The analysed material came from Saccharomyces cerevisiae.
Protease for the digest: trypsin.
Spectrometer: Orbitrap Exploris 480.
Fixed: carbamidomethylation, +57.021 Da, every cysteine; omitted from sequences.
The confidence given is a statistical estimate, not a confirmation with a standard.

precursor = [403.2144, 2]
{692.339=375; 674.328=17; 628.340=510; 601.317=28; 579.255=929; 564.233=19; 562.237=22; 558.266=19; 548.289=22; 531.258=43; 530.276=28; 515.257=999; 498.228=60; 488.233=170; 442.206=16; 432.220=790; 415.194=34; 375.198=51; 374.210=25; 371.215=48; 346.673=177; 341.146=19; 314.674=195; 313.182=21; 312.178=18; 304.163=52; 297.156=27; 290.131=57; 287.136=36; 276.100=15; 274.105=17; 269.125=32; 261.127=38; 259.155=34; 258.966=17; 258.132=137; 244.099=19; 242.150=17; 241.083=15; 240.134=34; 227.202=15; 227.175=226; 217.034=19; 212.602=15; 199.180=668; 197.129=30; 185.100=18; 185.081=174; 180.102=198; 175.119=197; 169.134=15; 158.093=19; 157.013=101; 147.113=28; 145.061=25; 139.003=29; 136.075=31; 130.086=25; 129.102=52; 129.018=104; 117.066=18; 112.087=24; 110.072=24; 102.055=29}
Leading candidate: ILM[+15.9949]GAER (near certain, 99%)
Theoretical neutral mass: 804.4164 Da
Error: -2.6 ppm
Share of listed intensity explained: 78%
Backbone bonds with an ion: 6 of 6
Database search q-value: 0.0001
Species: Saccharomyces cerevisiae
Fragment ions: imm(E) (102.055), imm(R-NH3) (112.087), y1-NH3 (158.093), y1 (175.119), a2 (199.180), b2 (227.175), y5-CH4SO++ (258.132), LM[+15.9949] internal (261.127), M[+15.9949]GA internal (276.100), y2-NH3 (287.136), y5++ (290.131), y2 (304.163), y6-CH4SO++ (314.674), y6++ (346.673), precursor-CH4SO++ (371.215), b3 (374.210), y3 (375.198), y4-NH3 (415.194), y4 (432.220), y5-CH4SO (515.257), y5 (579.255), y6-CH4SO (628.340), y6-H2O (674.328), y6 (692.339)